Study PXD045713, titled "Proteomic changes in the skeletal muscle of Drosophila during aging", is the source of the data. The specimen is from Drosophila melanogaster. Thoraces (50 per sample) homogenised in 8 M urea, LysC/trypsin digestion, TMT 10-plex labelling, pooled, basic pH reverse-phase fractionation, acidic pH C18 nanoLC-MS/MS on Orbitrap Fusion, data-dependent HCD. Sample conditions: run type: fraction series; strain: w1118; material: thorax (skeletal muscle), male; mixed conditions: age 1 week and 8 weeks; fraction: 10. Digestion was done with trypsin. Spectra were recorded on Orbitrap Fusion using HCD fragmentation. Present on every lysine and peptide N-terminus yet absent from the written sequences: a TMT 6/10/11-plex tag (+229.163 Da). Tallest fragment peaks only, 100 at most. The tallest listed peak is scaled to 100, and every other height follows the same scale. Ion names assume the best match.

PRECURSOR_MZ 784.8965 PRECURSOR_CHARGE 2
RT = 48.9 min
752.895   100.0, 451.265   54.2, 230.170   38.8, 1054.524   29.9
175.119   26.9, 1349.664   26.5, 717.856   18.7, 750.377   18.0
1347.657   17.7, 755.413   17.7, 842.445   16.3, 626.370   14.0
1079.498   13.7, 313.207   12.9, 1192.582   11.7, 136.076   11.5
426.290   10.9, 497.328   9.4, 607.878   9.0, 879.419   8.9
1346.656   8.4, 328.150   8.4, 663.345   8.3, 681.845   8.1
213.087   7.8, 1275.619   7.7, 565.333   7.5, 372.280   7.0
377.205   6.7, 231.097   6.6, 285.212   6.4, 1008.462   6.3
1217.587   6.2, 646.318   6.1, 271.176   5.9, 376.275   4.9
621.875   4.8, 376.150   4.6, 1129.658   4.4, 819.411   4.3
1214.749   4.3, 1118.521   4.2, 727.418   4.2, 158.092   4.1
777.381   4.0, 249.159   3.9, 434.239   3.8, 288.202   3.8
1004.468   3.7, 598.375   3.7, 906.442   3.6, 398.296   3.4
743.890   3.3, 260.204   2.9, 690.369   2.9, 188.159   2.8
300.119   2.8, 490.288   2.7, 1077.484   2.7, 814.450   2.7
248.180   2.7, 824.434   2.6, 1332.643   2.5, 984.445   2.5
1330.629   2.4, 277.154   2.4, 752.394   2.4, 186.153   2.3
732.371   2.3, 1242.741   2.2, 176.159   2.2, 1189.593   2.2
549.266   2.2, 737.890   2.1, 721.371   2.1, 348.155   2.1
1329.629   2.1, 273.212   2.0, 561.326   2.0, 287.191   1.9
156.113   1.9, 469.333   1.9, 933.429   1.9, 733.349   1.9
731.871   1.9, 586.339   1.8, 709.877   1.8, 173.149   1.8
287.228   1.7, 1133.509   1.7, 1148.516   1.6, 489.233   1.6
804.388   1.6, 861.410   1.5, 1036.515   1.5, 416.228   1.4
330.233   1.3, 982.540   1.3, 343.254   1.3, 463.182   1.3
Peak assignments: 175.119 y1 +R, 288.202 y2 +L, 451.265 y3 +Y, 663.345 y5 +PD, 750.377 y6 +S, 879.419 y7 +E, 1008.462 y8 +E, 1079.498 y9 +A, 1192.582 y10 +L, 377.205 b1 +M[Oxidation], 490.288 b2 +L, 561.326 b3 +A, 690.369 b4 +E, 819.411 b5 +E, 906.442 b6 +S, 1118.521 b8 +PD, 158.092 y1-NH3, 271.176 y2-NH3, 434.239 y3-NH3, 549.266 y4-NH3, 646.318 y5-NH3, 732.371 y6-H2O, 733.349 y6-NH3, 861.410 y7-H2O, 426.290 b2-CH4SO, 497.328 b3-CH4SO, 626.370 b4-CH4SO, 755.413 b5-CH4SO, 842.445 b6-CH4SO, 1054.524 b8-CH4SO, 1217.587 b9-CH4SO, 752.895 prec-CH4SO++, 300.119 int. SPD, 376.150 int. PDY, 463.182 int. SPDY, 489.233 int. PDYL, 136.076 Imm-Y, 230.170 whole tag
Proposed sequence: M[Oxidation]LAEESPDYLR
Posterior probability: 0.99
Calculated mass: 1567.7755 Da | Share of listed intensity explained: 63% | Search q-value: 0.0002 | Protein match: Oskyddad, isoform A (osy, Q86P18) | Taxon: Drosophila melanogaster